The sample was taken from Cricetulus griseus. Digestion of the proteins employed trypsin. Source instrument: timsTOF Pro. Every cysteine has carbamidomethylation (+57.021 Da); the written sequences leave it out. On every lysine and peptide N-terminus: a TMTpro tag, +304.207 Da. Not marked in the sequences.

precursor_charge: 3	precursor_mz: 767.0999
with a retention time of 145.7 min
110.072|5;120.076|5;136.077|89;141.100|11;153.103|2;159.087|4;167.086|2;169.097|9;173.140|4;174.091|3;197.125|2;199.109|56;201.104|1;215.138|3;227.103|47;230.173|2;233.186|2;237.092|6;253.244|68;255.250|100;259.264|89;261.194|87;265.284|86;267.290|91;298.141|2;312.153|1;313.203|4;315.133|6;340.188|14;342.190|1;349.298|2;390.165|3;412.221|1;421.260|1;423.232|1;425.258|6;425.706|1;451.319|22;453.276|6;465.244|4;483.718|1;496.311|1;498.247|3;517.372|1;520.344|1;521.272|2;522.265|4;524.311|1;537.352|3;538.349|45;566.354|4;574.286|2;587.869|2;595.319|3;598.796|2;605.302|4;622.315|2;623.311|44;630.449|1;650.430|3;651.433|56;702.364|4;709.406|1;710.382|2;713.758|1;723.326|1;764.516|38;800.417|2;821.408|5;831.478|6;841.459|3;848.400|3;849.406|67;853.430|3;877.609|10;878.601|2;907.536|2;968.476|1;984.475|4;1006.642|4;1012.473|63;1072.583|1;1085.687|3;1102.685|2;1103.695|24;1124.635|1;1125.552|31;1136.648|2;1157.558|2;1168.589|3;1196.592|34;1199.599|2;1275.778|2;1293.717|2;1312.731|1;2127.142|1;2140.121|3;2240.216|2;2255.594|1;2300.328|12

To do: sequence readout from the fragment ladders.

Precursor neutral mass is 2298.278 Da (m/z 767.0999, charge state 3+).

Stepping through the y ions from the C-terminus, beginning from water plus a proton (19.018):
y1 451.319: +432.301 = K(+304.21)
y2 538.349: +87.030 = S
y3 651.433: +113.084 = L/I
y4 764.516: +113.083 = L/I
y6 1006.642: +242.126 = a gap that fits E + L/I (order open)
y7 1103.695: +97.053 = P
Remainder from the last y ion to MH+: 1195.59 = a gap of unknown composition

The b-ion series, read from the N-terminus, with a start of 1.007 (one proton):
b1 465.244: +464.237 = C(+57.02) with the terminal +304.21
b2 522.265: +57.021 = G
b3 623.311: +101.046 = T
b5 849.406: +226.095 = a gap that fits E + P (order open)
b6 1012.473: +163.067 = Y
b7 1125.552: +113.079 = L/I
b8 1196.592: +71.040 = A

Result: CGT[gap 226.095]YLAP[gap 242.126]LLSK, incomplete where a mass is shown. Each L may be isoleucine.

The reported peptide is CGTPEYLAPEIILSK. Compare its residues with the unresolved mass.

226.095 = PE (calculated 226.095)
242.126 = EI (calculated 242.127)
Peptide mass: 2298.279 Da (calculated).

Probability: 99%
Fragment ions: Imm-Y (136.077) | b5 (849.406) | b6 (1012.473) | y3 (651.433) | y2 (538.349) | b3 (623.311) | y4 (764.516) | b8 (1196.592) | b7 (1125.552) | y7 (1103.695) | y1 (451.319) | internal PEI (340.188) | a5 (821.408) | y6 (1006.642) | a6 (984.475) | b3-18 (605.302) | b2 (522.265) | internal PEIIL (566.354) | b1 (465.244) | a8 (1168.589) | y7-18 (1085.687) | a3 (595.319) | internal PEY (390.165) | internal APE (298.141) | internal PEYLA (574.286) | y8^2+ (587.869) | y2-18 (520.344)